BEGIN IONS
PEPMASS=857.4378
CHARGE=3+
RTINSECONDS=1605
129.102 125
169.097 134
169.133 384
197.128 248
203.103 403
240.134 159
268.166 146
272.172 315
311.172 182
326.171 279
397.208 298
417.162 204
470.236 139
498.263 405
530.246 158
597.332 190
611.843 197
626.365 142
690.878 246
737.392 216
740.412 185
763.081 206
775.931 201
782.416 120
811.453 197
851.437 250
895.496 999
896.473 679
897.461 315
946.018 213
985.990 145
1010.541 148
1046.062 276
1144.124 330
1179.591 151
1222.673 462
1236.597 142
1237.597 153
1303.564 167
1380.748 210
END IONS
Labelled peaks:
* 470.236 = y4
* 737.392 = y7
* 782.416 = b7
* 851.437 = y8
* 985.990 = b19-NH3++
* 1236.597 = b12
* 1237.597 = b12 13C
ID: AVRPTEQNPEGGIQEINGPIHISN 90%
PTMs: none
Calculated mass: 2569.2885 Da
Precursor mass error: +1.2 ppm
Cleavages seen: 5 of 23
Source protein: Large ribosomal subunit protein uL24 (rplX, B2UQM2)
Species: Akkermansia muciniphila
Cleavage: one end was not made by the enzyme
Residues whose order the peaks leave open: A1-Q7, N8-G12, I13-I16, G18-I20, H21-N24

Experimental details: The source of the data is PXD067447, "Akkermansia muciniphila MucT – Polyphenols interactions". Sample organism: Akkermansia muciniphila ATCC BAA-835. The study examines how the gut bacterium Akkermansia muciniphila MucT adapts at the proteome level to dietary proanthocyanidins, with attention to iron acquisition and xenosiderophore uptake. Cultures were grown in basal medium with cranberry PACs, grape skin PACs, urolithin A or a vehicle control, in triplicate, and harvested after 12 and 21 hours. Experimental condition: strain: MucT (ATCC BAA-835); material: cells; medium: basal medium; treatment: vehicle control; time: 12 h. The peptides result from digestion with trypsin. Acquisition details: instrument Orbitrap Exploris 480, fragmentation HCD.